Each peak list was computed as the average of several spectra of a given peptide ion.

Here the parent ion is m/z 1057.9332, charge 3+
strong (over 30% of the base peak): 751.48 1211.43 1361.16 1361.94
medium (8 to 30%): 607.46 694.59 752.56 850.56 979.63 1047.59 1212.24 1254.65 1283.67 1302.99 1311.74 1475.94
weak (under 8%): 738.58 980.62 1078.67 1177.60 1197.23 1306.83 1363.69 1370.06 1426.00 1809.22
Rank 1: (itraq8)-K(itraq8)FPC(cam)IPATDVAGEVVEVGSGVK(itraq8)
Confidence in the match: 99%
Theoretical neutral mass: 3170.7777 Da
Share of listed intensity explained: 69%
Cleavages seen: 12 of 21
Source protein: Chloroplast envelope quinone oxidoreductase homolog (CEQORH, Q9SV68)
Residues the ladder does not order: K1-I5, P6-A11
Labelled peaks: 607.46 [y3] | 694.59 [y4] | 751.48 [y5] | 752.56 [y5 M+1] | 850.56 [y6] | 979.63 [y7] | 980.62 [y7 M+1] | 1047.59 [b14^2] | 1078.67 [y8] | 1177.60 [y9] | 1211.43 [b17^2] | 1254.65 [b5] | 1283.67 [b19^2] | 1302.99 [b20-H2O^2] | 1306.83 [y10] | 1311.74 [b20^2] | 1361.16 [b21^2] | 1363.69 [y11] | 1809.22 [b11]

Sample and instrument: This sample is of Arabidopsis thaliana origin. Fragmentation | CID. Expect fragment mass errors of up to 0.5 m/z.